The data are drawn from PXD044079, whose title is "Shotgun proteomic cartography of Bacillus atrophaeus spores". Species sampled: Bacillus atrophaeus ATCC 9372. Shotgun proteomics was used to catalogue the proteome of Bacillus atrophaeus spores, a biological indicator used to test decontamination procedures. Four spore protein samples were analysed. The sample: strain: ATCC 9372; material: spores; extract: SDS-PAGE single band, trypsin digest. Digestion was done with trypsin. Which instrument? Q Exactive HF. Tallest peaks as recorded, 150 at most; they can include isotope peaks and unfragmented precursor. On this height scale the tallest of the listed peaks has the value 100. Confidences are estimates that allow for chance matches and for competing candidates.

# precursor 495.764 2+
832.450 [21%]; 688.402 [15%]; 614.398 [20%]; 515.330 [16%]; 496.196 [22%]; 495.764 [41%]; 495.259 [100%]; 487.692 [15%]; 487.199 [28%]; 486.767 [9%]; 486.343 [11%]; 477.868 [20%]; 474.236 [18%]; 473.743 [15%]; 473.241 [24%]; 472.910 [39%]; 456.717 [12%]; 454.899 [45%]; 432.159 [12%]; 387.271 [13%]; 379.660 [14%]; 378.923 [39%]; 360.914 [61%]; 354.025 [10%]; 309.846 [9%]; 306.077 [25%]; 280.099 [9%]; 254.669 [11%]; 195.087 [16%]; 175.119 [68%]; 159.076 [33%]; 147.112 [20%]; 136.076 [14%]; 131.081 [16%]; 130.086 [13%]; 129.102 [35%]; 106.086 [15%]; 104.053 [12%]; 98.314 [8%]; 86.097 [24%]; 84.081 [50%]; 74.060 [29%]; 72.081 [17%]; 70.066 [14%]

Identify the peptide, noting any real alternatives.
* TGGSSDVVIR | 99%

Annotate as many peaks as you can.
imm(V) 72.08
a1 74.06
imm(L/I) 86.10
a2 131.08
b2 159.08
y1 175.12
y3 387.27
y4 486.34
precursor-H2O 2+ 486.77
precursor 2+ 495.76
y6 688.40
y8 832.45

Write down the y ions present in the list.
y1, y3, y4, y6 and y8.

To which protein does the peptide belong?
Spore germination receptor subunit (BATR1942_20530, A0ABM5M4D5), residues 56 to 65.